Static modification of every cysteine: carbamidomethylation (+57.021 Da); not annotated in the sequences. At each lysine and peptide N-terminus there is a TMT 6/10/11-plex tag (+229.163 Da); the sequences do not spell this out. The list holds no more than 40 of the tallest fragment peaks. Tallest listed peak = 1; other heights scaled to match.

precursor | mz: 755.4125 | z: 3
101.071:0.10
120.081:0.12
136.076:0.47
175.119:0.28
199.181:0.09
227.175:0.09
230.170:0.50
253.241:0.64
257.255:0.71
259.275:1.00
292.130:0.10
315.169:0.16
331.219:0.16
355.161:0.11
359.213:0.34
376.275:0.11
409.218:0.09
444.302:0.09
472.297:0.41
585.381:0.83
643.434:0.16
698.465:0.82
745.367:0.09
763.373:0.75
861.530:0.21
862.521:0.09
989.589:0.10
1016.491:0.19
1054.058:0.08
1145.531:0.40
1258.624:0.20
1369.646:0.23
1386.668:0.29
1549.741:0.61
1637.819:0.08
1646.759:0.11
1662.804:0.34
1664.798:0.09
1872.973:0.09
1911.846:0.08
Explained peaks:
  175.119 y1
  409.218 y3
  763.373 y6
  359.213 b1
  472.297 b2
  585.381 b3
  698.465 b4
  861.530 b5
  989.589 b6
  745.367 y6-H2O
  1016.491 y8-NH3
  1145.531 y9-NH3
  1258.624 y10-NH3
  1386.668 y11-NH3
  1549.741 y12-NH3
  331.219 a1
  444.302 a2
  199.181 internal LI-CO
  227.175 internal LI
  292.130 internal YQ
  355.161 internal PQE
  101.071 Imm-Q
  120.081 Imm-F
  136.076 Imm-Y
  230.170 intact tag
Peptide call: ELIIYQLENRPQEFSR [0.99]
Modified residues: only the fixed ones | Molecular formula: C99[13C]4H163N26[15N]O30 | Precursor mass error: -0.3 ppm | Bonds covered: 9 of 15 | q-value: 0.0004 | Precursor neutral mass: 2263.216 Da

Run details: Sampled organism(s): Mytilus galloprovincialis. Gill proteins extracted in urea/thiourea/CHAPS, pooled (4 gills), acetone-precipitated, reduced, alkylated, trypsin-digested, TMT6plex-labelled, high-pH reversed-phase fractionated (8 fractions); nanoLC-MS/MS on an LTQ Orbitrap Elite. Conditions of this sample: run type: fraction series; material: gills; mixed conditions: control, solvent control (acetone) and TDCPP 10 µg/L at 7 and 28 days; extract: high pH reversed-phase peptide fraction; fraction: fraction 5. Proteins were cut into peptides with trypsin. The peptides were measured on LTQ Orbitrap Elite.